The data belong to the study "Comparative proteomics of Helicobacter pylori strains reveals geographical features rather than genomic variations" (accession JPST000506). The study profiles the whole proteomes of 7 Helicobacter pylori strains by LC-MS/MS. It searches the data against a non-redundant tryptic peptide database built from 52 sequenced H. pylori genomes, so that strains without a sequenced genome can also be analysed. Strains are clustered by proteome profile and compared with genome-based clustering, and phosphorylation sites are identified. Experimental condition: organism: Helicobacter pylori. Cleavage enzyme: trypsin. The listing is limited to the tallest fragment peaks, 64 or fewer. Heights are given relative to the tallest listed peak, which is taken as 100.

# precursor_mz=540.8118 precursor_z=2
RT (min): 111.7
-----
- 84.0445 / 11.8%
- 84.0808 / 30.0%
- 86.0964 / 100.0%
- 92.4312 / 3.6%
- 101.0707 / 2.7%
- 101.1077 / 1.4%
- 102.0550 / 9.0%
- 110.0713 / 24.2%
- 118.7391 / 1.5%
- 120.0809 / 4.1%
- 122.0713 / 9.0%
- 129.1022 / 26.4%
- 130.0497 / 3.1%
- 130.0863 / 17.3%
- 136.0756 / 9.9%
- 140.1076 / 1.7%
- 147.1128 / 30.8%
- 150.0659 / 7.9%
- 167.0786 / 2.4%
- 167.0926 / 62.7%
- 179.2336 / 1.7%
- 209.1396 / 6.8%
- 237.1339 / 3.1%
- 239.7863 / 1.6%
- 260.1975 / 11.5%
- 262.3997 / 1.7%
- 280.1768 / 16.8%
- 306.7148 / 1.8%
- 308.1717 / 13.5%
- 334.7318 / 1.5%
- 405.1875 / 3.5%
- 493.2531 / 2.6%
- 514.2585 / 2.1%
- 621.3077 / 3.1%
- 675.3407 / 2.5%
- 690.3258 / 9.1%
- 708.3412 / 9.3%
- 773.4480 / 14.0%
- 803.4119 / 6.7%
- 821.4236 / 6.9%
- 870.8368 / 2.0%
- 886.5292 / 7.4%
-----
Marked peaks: 147.1128 (y1); 260.1975 (y2); 773.4480 (y7); 886.5292 (y8); 308.1717 (b2); 493.2531 (b4); 621.3077 (b5); 708.3412 (b6); 821.4236 (b7); 129.1022 (y1-H2O); 130.0863 (y1-NH3); 405.1875 (b3-NH3); 690.3258 (b6-H2O); 803.4119 (b7-H2O); 167.0926 (a1); 280.1768 (a2); 84.0445 (imm. Q-NH3); 84.0808 (imm. K-NH3); 86.0964 (imm. L/I); 101.0707 (imm. Q); 101.1077 (imm. K); 110.0713 (imm. H)
Rank 1: H[+57.0215]LNAQSLLK (confidence 0.60); or [+57.0215]-HLNAQSLLK (confidence 0.30)
Precursor neutral mass: 1079.609 Da